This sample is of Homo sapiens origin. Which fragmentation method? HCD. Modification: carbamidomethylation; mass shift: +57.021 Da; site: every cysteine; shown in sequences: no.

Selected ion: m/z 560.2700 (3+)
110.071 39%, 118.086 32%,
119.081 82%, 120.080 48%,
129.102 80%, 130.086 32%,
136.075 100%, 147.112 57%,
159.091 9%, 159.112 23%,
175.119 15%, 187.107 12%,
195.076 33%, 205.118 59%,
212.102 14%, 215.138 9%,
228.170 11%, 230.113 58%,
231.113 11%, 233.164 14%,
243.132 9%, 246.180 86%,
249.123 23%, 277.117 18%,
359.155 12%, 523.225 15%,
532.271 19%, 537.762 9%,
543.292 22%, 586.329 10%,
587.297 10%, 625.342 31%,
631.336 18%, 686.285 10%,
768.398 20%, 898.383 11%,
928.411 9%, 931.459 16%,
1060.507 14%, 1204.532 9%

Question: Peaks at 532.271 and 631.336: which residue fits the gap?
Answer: The step is 99.065; valine (V) has residue mass 99.068 and matches it.

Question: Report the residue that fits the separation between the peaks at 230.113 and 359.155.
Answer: A residue mass of 129.043, that of glutamate (E), matches the observed gap of 129.042.

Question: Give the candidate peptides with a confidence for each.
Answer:
- TQEFLEYHVNGDVK (high, 90%)

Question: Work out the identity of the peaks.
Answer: immonium Y 136.075; y2 246.180; y1-H2O 129.102; b2 230.113; y1 147.112; immonium F 120.080; immonium H 110.071; y1-NH3 130.086; int EF-CO 249.123; y7 768.398; y5 532.271; y6 631.336; int EF 277.117; y8 931.459; b2-H2O 212.102; y9 1060.507; b3 359.155; b2 iso1 231.113; y2-H2O 228.170; y10++ 587.297; int LE 243.132; int LE-CO 215.138